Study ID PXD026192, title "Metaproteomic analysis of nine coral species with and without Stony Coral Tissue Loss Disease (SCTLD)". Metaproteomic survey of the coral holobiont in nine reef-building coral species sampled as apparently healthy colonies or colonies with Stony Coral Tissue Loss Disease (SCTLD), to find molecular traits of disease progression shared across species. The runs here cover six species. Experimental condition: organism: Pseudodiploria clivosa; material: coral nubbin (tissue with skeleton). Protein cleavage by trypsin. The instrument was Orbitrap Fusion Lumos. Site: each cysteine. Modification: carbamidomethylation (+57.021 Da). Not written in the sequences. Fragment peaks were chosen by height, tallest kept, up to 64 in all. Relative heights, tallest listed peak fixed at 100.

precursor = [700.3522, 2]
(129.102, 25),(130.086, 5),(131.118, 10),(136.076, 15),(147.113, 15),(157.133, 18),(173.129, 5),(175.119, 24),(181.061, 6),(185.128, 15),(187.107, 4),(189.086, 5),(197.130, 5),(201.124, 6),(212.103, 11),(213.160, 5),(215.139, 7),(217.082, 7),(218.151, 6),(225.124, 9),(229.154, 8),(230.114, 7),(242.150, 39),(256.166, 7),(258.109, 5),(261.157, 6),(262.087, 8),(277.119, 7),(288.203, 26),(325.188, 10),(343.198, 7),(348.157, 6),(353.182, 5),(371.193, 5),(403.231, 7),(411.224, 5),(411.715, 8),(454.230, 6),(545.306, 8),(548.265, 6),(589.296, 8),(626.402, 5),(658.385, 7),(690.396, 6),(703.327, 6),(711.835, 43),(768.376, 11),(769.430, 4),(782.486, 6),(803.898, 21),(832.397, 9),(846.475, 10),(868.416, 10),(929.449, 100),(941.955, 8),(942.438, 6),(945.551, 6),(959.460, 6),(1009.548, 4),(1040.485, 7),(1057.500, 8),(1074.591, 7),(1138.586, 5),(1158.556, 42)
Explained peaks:
mz,ion
175.119,y1 +R
288.203,y2 +L
403.231,y3 +N[Deamidated]
589.296,y5 +AN[Deamidated]
832.397,y7 +GW
929.449,y8 +P
1057.500,y9 +Q
1158.556,y10 +T
242.150,b2 +IQ
343.198,b3 +T
1040.485,y9-17
225.124,b2-17
325.188,b3-18
454.230,b4-17
212.103,int QT-18
230.114,int QT
Proposed peptide: IQTQPGWAN[Deamidated]N[Deamidated]LR, 0.98
Modified residues: deamidation on N9 and deamidation on N10
Theoretical neutral mass: 1398.6892 Da
Share of listed intensity explained: 44%
Bonds covered: 8 of 11
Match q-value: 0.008
Order taken from the database: I1-Q2, G6-W7, A8-N9